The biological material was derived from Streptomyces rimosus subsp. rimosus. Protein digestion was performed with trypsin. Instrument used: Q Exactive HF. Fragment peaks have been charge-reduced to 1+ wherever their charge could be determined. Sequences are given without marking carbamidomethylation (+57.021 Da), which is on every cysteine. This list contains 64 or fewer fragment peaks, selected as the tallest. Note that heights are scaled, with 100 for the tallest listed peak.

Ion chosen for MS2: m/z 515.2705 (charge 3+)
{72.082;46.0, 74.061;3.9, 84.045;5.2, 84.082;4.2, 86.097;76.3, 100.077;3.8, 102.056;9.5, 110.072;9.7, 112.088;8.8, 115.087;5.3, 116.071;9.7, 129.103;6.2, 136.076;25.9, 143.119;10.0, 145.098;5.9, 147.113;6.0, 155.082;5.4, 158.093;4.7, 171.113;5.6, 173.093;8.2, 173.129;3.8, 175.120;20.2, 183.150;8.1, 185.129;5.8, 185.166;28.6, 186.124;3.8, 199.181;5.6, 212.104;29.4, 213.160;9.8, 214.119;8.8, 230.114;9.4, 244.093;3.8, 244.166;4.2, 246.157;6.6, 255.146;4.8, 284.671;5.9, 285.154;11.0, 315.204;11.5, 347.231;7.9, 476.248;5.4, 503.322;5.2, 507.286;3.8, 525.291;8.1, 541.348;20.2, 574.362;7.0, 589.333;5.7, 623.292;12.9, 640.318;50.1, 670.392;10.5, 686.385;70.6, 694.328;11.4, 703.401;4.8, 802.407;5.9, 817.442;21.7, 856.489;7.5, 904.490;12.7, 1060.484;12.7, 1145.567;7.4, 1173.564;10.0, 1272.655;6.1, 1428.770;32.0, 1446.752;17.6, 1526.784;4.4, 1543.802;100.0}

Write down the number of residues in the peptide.
Residues: 13.

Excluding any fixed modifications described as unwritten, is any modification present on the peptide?
No, none to report.

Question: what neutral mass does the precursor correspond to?
Take the m/z, subtract 1.00728, multiply what remains by 3, and you get 1542.790 Da.

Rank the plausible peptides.
DRRPDAYEGLVRP - 99%

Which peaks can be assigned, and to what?
precursor 1543.802; imm(L/I) 86.097; b5 640.318; imm(V) 72.082; y12 1428.770; imm(Y) 136.076; y5 541.348; b5-NH3 623.292; b9 1060.484; y8 904.490; b6-NH3 694.328; y6 670.392; b10 1173.564; y1 116.071; imm(E) 102.056; imm(R-NH3) 112.088; b4 525.291; a10 1145.567; imm(E-H2O) 84.045; y2-NH3 255.146; y3++ 186.124; b4-H2O 507.286

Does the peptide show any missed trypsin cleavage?
Yes, 1; the enzyme did not cut after R2.